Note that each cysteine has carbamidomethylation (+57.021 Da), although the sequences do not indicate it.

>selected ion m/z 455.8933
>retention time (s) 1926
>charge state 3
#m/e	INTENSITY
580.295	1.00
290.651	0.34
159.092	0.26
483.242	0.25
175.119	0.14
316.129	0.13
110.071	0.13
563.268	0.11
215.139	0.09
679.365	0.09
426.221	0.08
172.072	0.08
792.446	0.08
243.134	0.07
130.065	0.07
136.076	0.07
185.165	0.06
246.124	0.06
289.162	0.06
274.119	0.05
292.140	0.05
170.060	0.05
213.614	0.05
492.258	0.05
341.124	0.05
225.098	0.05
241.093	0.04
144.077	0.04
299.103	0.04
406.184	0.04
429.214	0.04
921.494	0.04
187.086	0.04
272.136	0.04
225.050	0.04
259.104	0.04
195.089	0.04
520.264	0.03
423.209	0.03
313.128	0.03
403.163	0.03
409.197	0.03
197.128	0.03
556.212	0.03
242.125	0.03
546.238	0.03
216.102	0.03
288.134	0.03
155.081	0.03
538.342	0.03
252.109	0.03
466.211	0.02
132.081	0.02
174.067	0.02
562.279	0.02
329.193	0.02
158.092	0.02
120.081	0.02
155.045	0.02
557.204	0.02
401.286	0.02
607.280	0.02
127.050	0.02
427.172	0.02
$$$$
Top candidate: NGSWELVPGHNR
Estimated probability: 0.99
Close rivals: none found
Mods: none; Error: -0.3 ppm; Bond coverage: 10 of 11
Peak assignments:
y(5)	580.295
y(5)(2+)	290.651
imm. W	159.092
y(4)	483.242
y(1)	175.119
int WE	316.129
imm. H	110.071
y(5)-NH3	563.268
int EL-CO	215.139
y(6)	679.365
y(3)	426.221
b(2)	172.072
y(7)	792.446
int EL	243.134
int SW-CO	246.124
y(2)	289.162
int SW	274.119
int PGH	292.140
y(3)(2+)	213.614
b(3)-H2O	241.093
a(2)	144.077
int PGHN	406.184
int WEL	429.214
y(8)	921.494
y(2)-NH3	272.136
b(3)	259.104
int GH	195.089
int SWE	403.163
y(3)-NH3	409.197
int VP	197.128
b(5)-H2O	556.212
y(4)(2+)	242.125
int WE-CO	288.134
int PG	155.081
int HN	252.109
y(4)-NH3	466.211
y(1)-NH3	158.092
b(2)-NH3	155.045
b(5)-NH3	557.204
b(4)-H2O	427.172

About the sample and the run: Conditions of this sample: run type: standard. Fragmentation by HCD. No biological sample was used; the peptides were synthesised.